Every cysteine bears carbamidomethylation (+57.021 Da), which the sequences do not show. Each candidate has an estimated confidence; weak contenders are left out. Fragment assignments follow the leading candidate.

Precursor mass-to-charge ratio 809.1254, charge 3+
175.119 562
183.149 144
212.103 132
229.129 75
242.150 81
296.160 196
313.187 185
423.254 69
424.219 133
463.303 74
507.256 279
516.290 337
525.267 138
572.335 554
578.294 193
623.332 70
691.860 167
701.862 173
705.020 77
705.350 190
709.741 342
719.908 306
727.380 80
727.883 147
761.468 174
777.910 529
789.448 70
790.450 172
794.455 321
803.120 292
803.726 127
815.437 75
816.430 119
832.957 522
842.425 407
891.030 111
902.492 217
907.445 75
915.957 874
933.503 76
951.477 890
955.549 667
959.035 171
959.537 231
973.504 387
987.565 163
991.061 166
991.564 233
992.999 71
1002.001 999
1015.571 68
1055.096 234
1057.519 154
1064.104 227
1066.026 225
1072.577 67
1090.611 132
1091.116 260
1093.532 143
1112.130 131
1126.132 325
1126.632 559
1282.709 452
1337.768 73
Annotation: y1 +R (175.119); y5 (516.290); y8 +GLE (815.437); y10 +GT (973.504); y11 +V (1072.577); y13 +PL (1282.709); y14²⁺ +R (719.908); y16²⁺ +PE (832.957); b7 (761.468); b9 +PE (987.565); b10²⁺ +R (572.335); b17²⁺ (891.030); b18²⁺ +E (955.549); b19²⁺ +A (991.061); b20²⁺ +Q (1055.096); b21²⁺ +A (1090.611); b22²⁺ +A (1126.132); y2-NH3 (229.129); y17-NH3²⁺ (902.492); y18-NH3²⁺ (959.035); y19-NH3²⁺ (1015.571); y20-NH3²⁺ (1064.104); b10-NH3 (1126.632); precursor-H2O³⁺ (803.120); y18-NH3²⁺ iso1 (959.537); b19²⁺ iso1 (991.564); b21²⁺ iso1 (1091.116)
Interpretation: (-17.03)-QAVPLLRPERPLVGTGLEAQAAR
Posterior probability: 99%
Mods: cyclisation to pyroglutamate on the N-terminus; Chemical formula: C107H181N33O31; Matched intensity: 48%; Protein match: DNA-directed RNA polymerase subunit beta (rpoB, P77965); Species: Synechocystis sp.; Neutral mass: 2424.354 Da

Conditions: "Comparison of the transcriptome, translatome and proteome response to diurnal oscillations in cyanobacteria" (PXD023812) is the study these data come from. Species: Synechocystis sp. PCC 6803 substr. GT-I. Recorded for this sample: strain: PCC 6803 substrain GT-I; material: cells; medium: BG-11; setting: turbidostat photobioreactor, artificial day-night light regime, 7% CO2. The peptides result from digestion with trypsin. Fragmentation by HCD; spectra measured on Q Exactive HF.